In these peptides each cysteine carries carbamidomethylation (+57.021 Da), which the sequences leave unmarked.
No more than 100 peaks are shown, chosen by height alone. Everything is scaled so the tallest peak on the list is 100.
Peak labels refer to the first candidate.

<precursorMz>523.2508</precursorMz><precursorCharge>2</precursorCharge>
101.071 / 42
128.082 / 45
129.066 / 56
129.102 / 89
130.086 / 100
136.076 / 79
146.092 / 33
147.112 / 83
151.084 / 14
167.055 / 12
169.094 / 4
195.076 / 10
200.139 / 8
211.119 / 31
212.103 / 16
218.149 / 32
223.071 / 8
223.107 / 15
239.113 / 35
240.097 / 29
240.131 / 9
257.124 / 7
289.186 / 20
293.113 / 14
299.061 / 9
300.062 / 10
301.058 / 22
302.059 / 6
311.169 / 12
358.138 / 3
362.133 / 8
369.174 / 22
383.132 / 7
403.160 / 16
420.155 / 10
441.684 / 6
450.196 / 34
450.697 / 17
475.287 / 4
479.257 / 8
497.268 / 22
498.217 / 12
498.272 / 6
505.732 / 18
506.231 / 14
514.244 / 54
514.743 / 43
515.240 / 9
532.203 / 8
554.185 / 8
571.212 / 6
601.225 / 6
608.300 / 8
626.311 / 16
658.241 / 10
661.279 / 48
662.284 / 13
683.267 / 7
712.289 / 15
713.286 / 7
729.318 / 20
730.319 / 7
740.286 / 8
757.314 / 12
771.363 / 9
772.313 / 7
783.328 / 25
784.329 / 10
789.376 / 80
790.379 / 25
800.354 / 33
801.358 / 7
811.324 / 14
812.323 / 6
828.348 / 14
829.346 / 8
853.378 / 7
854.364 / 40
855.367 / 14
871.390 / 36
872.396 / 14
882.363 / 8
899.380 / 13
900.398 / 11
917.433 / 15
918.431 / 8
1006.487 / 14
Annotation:
ion	m/z
a1	101.071
y1-H2O	129.102
y1-NH3	130.086
immonium Y	136.076
y1	147.112
y2-H2O	200.139
y2	218.149
b2-H2O	239.113
b2-NH3	240.097
b2	257.124
y3	289.186
b3-NH3	403.160
y5	475.287
parent-H2O 2+	514.244
parent-H2O 2+ isotope	514.743
parent-H2O 2+ 2nd isotope	515.240
b4-NH3	554.185
b4	571.212
y6-H2O	608.300
y6	626.311
b5	658.241
a6	729.318
a6 isotope	730.319
b6-NH3	740.286
b6	757.314
y7-H2O	771.363
y7	789.376
y7 isotope	790.379
a7	800.354
a7 isotope	801.358
b7-NH3	811.324
b7-NH3 isotope	812.323
b7	828.348
b7 isotope	829.346
a8	871.390
a8 isotope	872.396
b8-NH3	882.363
b8	899.380
y8-NH3	900.398
y8	917.433
y8 isotope	918.431
Interpretation: QQYESVAAK with a sodium ion in place of a proton (+21.982 Da); the site is not settled
ID confidence: 90%
Other candidates: n/a
Observed mass: 1044.487 Da

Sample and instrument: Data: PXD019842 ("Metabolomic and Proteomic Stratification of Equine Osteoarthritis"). The sample was obtained from Equus caballus. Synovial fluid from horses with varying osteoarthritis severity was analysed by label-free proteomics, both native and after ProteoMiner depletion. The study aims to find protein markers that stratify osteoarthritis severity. Sample details: material: synovial fluid; extract: ProteoMiner depleted. Proteins were proteolysed with trypsin. Data were collected on Q Exactive.